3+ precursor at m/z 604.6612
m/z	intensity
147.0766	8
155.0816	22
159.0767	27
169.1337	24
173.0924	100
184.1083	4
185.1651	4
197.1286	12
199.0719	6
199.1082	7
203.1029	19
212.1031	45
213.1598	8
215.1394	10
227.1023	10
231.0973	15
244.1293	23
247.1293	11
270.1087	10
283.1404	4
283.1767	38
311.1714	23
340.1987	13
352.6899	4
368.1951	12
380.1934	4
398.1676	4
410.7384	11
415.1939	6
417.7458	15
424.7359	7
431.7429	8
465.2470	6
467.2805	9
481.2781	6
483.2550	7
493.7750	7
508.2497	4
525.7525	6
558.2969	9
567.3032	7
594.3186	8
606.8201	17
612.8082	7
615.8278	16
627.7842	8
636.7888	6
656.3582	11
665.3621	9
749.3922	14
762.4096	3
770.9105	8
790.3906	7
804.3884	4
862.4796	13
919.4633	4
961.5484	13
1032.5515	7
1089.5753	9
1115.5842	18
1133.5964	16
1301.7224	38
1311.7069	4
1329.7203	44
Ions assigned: y2 +GP at 173.0924 | y6 at 483.2550 | b8 at 919.4633 | b9 +I at 1032.5515 | b10 +T at 1133.5964 | b10++ at 567.3032 | b11++ +P at 615.8278 | b12 +V at 1329.7203 | b12++ at 665.3621 | b15++ +PGG at 770.9105 | y2-H2O at 155.0816 | y9-H2O at 762.4096 | b3-H2O at 311.1714 | b10-H2O at 1115.5842 | b10-H2O++ at 558.2969 | b11-H2O++ at 606.8201 | b12-H2O at 1311.7069 | b12-H2O++ at 656.3582 | a12 at 1301.7224 | internal PGG at 212.1031 | internal PGGVG at 368.1951
Best hit: EAKERASFITPVPGGVGP, probable, 90%
Explained intensity: 49%
Backbone bonds with an ion: 7 of 17
Protein: C-1-tetrahydrofolate synthase, cytoplasmic (Mthfd1, Q922D8)
Measured neutral mass: 1810.962 Da
Residues the ladder does not order: E1-F8, P13-G15, G17-P18

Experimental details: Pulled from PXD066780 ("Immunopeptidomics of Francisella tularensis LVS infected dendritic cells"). The peptides were measured without protease digestion. The measurements were made on Q Exactive.